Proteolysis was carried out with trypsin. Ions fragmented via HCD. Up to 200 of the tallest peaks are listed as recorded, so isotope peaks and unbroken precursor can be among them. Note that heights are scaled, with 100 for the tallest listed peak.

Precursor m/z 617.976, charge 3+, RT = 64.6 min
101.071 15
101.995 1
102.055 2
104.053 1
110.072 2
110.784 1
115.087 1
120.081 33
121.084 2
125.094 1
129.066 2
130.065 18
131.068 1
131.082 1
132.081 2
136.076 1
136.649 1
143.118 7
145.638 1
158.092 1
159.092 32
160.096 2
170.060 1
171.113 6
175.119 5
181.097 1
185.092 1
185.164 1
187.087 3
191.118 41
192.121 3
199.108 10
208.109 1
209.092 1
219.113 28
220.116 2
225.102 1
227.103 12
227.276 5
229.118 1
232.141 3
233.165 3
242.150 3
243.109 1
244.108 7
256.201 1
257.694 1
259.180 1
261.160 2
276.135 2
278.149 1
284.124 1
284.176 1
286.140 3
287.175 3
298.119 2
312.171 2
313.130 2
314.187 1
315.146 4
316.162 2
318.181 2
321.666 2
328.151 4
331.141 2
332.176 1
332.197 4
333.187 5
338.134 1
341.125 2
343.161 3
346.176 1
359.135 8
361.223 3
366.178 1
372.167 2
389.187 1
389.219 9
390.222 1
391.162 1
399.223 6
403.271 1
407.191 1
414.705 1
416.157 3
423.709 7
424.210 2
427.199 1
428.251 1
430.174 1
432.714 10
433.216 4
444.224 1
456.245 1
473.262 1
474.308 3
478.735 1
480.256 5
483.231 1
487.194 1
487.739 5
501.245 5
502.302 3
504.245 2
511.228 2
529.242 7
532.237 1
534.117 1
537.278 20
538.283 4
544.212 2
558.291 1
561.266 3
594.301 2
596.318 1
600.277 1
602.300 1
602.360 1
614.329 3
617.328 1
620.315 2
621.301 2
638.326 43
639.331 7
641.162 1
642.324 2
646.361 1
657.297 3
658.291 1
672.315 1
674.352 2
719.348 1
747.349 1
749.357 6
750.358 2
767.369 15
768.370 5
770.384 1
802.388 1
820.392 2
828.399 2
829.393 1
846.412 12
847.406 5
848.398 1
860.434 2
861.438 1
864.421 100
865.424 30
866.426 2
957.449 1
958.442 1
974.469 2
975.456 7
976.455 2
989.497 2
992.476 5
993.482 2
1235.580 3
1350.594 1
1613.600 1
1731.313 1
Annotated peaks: 175.119 y1, 232.141 y2, 333.187 y3, 480.256 y4, 537.278 y5, 638.326 y6, 767.369 y7, 864.421 y8, 432.714 y8^2, 992.476 y9, 1235.580 y11, 219.113 b2, 332.197 b3, 389.219 b4, 502.302 b5, 674.352 b7, 860.434 b8, 158.092 y1-NH3, 316.162 y3-NH3, 620.315 y6-H2O, 621.301 y6-NH3, 749.357 y7-H2O, 846.412 y8-H2O, 423.709 y8-H2O^2, 974.469 y9-H2O, 975.456 y9-NH3, 487.739 y9-H2O^2, 314.187 b3-H2O, 191.118 a2, 361.223 a4, 474.308 a5, 646.361 a7, 143.118 int IG-CO, 171.113 int IG, 199.108 int PE-CO, 209.092 int PE-H2O, 227.103 int PE, 229.118 int ID, 233.165 int FI-CO, 244.108 int GW, 261.160 int FI, 286.140 int GID, 315.146 int WQ, 318.181 int FIG, 328.151 int PET, 343.161 int GIDG, 359.135 int DGW, 372.167 int GWQ, 399.223 int IGID, 407.191 int TGFT, 487.194 int DGWQ, 532.237 int PETGF, 101.071 immonium Q, 102.055 immonium E, 120.081 immonium F, 159.092 immonium W, 121.084 immonium F isotope, 160.096 immonium W isotope, 192.121 a2 isotope, 220.116 b2 isotope, 390.222 b4 isotope, 424.210 y8-H2O^2 isotope, 433.216 y8^2 isotope, 538.283 y5 isotope, 639.331 y6 isotope, 750.358 y7-H2O isotope, 768.370 y7 isotope, 861.438 b8 isotope, 865.424 y8 isotope, 866.426 y8 2nd isotope, 976.455 y9-NH3 isotope, 993.482 y9 isotope
Proposed sequence: AFIGIDGWQPETGFTGR
Estimated probability: 99%
Elemental formula: C85H122N22O25 | Explained intensity: 79% | Cleavages seen: 15 of 16 | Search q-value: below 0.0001 | Observed mass: 1850.906 Da | Order not shown by the fragments: A1-F2